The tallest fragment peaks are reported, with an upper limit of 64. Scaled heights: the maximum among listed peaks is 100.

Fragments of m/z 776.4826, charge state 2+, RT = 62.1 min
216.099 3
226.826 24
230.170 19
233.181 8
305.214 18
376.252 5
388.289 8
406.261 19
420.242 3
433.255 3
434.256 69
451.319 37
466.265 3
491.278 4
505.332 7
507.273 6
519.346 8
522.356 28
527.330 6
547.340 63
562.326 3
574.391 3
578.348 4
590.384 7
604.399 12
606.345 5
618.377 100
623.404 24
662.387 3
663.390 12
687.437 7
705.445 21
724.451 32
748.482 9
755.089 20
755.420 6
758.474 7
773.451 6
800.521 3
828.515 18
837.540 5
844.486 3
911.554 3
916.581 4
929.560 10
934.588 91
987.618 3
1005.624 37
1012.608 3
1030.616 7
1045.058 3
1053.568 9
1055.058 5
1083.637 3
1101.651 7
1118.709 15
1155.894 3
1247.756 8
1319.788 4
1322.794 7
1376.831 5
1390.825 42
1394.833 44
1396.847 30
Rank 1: (tmtpro)-EIAPLTTAK(tmtpro), near certain, 99%
Modifications: a TMTpro tag on the N-terminus and a TMTpro tag on K9; Elemental formula: C58[13C]14H124N12[15N]4O20; Calculated mass: 1550.9529 Da; Mass error: -1.4 ppm; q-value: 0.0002; Order not fixed by the main ion series: none
Peak labels:
* 305.21 = cleaved tag
* 406.26 = a1
* 434.26 = b1
* 451.32 = y1
* 505.33 = y2-NH3
* 519.35 = a2
* 522.36 = y2
* 547.34 = b2
* 590.38 = a3
* 618.38 = b3
* 623.40 = y3
* 724.45 = y4
* 800.52 = a5
* 828.52 = b5
* 837.54 = y5
* 911.55 = b6-H2O
* 916.58 = y6-H2O
* 929.56 = b6
* 934.59 = y6
* 987.62 = y7-H2O
* 1005.62 = y7
* 1030.62 = b7
* 1083.64 = b8-H2O
* 1101.65 = b8
* 1118.71 = y8

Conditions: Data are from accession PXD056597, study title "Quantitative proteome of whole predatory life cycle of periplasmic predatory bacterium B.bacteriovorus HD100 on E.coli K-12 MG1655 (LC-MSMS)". Sample: Bdellovibrio bacteriovorus HD100. Experimental condition: strain: HD100 and K-12 MG1655; material: cell pellet; genotype: wild type; medium: Ca/HEPES buffer. Peptides were generated by digestion with trypsin. The spectra were recorded on Orbitrap Fusion Lumos.